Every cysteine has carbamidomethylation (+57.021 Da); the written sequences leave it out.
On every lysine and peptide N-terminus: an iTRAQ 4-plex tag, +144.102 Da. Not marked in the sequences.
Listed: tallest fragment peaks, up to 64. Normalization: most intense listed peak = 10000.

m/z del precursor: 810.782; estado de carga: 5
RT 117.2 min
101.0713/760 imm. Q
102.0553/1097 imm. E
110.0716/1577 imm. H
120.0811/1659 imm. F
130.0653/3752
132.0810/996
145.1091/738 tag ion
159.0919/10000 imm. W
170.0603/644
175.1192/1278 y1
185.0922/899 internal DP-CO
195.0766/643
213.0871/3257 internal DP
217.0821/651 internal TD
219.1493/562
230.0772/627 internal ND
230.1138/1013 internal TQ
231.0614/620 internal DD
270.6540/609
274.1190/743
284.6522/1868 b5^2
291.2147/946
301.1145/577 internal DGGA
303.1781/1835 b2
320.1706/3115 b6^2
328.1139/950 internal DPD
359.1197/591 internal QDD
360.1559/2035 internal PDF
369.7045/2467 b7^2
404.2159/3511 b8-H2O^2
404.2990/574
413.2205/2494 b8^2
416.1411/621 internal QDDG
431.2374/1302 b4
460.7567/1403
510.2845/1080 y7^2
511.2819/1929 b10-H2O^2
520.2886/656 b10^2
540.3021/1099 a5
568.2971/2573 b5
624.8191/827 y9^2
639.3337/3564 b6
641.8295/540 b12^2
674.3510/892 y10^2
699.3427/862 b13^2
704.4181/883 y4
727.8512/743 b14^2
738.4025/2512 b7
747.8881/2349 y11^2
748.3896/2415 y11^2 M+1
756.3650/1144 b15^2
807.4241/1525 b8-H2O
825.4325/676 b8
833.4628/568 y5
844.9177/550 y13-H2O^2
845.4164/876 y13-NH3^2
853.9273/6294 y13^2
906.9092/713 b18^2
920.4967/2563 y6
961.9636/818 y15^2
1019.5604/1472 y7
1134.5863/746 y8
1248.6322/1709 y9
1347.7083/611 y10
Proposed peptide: ASAGHAVSITQDDGGADDWETDPDFVNDVSEKEQR
Est. probability: 90%
Molecular formula: C164[13C]6H257N47[15N]2O66; Matched intensity: 89%; Backbone bonds with an ion: 23 of 34; Taxon: Mus musculus; Precursor neutral mass: 4048.874 Da

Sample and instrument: The sample originates from Mus musculus. Sample details: material: primary astrocytes; extract: singly phosphorylated peptides; fraction: 2. Proteins were cut into peptides with trypsin. Measured on Q Exactive.